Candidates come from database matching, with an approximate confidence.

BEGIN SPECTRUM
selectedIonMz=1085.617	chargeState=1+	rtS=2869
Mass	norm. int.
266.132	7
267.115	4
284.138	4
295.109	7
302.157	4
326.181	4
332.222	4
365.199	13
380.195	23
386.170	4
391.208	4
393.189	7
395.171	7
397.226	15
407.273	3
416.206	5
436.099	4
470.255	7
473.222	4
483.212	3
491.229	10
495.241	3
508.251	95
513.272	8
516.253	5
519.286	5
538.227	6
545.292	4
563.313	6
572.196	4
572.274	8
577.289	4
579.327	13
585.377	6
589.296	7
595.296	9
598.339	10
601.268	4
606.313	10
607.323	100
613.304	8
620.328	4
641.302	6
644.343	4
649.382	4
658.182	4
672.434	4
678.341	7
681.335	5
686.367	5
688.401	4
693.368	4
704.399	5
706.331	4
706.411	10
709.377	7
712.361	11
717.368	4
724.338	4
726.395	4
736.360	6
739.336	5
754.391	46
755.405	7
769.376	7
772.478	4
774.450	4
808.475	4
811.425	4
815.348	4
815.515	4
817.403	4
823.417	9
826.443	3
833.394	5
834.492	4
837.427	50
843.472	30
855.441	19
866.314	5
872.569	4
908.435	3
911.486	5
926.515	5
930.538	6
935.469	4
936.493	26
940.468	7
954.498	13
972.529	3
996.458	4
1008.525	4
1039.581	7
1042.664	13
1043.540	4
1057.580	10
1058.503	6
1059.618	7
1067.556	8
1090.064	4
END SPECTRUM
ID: LEHQVFTVL, probability 99%
Chemical formula: C51H80N12O14
Intensity explained: 55%
Bond coverage: 8 of 8
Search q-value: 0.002
Protein's organism: Homo sapiens
Measured neutral mass: 1084.610 Da
Annotation:
607.323 → b5
508.251 → b4
837.427 → b7-18
754.391 → b6
843.472 → y7
936.493 → b8-18
380.195 → b3
855.441 → b7
365.199 → int(HQV)
954.498 → b8
579.327 → a5
491.229 → b4-17
706.411 → y6
755.405 → b6 13C
589.296 → b5-18
395.171 → int(EHQ)
736.360 → b6-18
926.515 → a8
726.395 → a6
267.115 → int(EH)
688.401 → y6-18
332.222 → y3
972.529 → y8
826.443 → y7-17

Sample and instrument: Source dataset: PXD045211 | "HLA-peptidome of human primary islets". organism=Homo sapiens. Experimental condition: material: pancreatic islets; clinical group: non-diabetic donor; treatment: none (untreated); extract: HLA class I-bound peptides (W6/32 immunoprecipitation). Digestion enzyme: none used. The peptides were measured on timsTOF SCP.